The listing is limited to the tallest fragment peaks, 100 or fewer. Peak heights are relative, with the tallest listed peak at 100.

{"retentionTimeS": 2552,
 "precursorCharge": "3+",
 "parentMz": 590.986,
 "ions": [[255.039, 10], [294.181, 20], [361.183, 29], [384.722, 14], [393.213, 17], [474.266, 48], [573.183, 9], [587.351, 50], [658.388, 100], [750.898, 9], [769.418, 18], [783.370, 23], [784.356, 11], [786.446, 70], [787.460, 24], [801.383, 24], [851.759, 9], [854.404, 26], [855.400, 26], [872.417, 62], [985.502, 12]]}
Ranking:
- QPLAFDEALQAIIDAR - 0.90
Elemental formula: C79H127N21O25; Explained intensity: 90%; Backbone bonds with an ion: 7 of 15; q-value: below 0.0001; Organism: Myxococcus xanthus; Stretches of unproven order: Q1-E7, D14-R16
Peak identities: y5 2+ (294.181), y3 (361.183), y7-H2O 2+ (384.722), b4-NH3 (393.213), y4 (474.266), y5 (587.351), y6 (658.388), y7-NH3 (769.418), b7-H2O (783.370), b7-NH3 (784.356), y7 (786.446), b7 (801.383), b8-H2O (854.404), b8-NH3 (855.400), b8 (872.417), b9 (985.502)

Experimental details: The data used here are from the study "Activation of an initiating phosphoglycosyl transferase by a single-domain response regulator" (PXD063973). Source organism: Myxococcus xanthus DK 1622. Experimental condition: strain: DK1622 background; material: cells. Proteins were proteolysed with trypsin. Instrument used: Orbitrap Exploris 480. Fragmentation used: HCD.